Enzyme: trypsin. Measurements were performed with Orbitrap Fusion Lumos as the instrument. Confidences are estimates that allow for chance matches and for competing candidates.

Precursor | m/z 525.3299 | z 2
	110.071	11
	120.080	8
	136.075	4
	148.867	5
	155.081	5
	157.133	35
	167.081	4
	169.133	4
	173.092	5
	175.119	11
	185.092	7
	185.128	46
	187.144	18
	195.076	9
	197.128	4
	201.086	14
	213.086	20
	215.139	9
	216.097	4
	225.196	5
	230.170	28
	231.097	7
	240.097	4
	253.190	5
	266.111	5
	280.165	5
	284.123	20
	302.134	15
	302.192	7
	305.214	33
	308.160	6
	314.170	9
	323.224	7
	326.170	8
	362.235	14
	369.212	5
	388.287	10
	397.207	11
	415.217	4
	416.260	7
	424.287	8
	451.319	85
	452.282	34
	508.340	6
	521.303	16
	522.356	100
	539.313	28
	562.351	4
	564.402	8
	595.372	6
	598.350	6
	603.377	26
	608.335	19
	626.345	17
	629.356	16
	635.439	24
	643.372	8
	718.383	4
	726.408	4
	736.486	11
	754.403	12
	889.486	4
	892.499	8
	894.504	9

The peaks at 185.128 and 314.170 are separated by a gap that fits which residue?
Measured gap 129.042 versus residue mass 129.043: a match to glutamate (E).

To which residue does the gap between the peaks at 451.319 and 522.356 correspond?
The match is alanine (A): gap 71.037, residue mass 71.037.

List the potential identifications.
LAETLAK(tmtpro)
Chance of being right: 0.95

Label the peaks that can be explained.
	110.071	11 [unknown]
	120.080	8 [unknown]
	136.075	4 [unknown]
	148.867	5 [unknown]
	155.081	5 [unknown]
	157.133	35 [a2]
	167.081	4 [unknown]
	169.133	4 [unknown]
	173.092	5 [unknown]
	175.119	11 [unknown]
	185.092	7 [unknown]
	185.128	46 [b2]
	187.144	18 [unknown]
	195.076	9 [unknown]
	197.128	4 [unknown]
	201.086	14 [unknown]
	213.086	20 [unknown]
	215.139	9 [unknown]
	216.097	4 [unknown]
	225.196	5 [unknown]
	230.170	28 [unknown]
	231.097	7 [unknown]
	240.097	4 [unknown]
	253.190	5 [unknown]
	266.111	5 [unknown]
	280.165	5 [unknown]
	284.123	20 [internal AET-H2O]
	302.134	15 [internal AET]
	302.192	7 [unknown]
	305.214	33 [cleaved tag]
	308.160	6 [unknown]
	314.170	9 [b3]
	323.224	7 [unknown]
	326.170	8 [unknown]
	362.235	14 [unknown]
	369.212	5 [unknown]
	388.287	10 [unknown]
	397.207	11 [b4-H2O]
	415.217	4 [b4]
	416.260	7 [unknown]
	424.287	8 [unknown]
	451.319	85 [y1]
	452.282	34 [unknown]
	508.340	6 [unknown]
	521.303	16 [unknown]
	522.356	100 [y2]
	539.313	28 [unknown]
	562.351	4 [unknown]
	564.402	8 [unknown]
	595.372	6 [unknown]
	598.350	6 [unknown]
	603.377	26 [unknown]
	608.335	19 [unknown]
	626.345	17 [unknown]
	629.356	16 [unknown]
	635.439	24 [y3]
	643.372	8 [unknown]
	718.383	4 [unknown]
	726.408	4 [unknown]
	736.486	11 [y4]
	754.403	12 [unknown]
	889.486	4 [unknown]
	892.499	8 [unknown]
	894.504	9 [unknown]

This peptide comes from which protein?
Ran GTPase-activating protein 1 (Rangap1, P46061), residues 9 to 15.

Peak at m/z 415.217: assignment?
m/z 415.217: b4, the first 4 residues (LAET), charge 1+.

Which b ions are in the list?
b2, b3 and b4.

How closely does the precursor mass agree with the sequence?
The computed m/z is 525.3299; the error is therefore -0.1 ppm.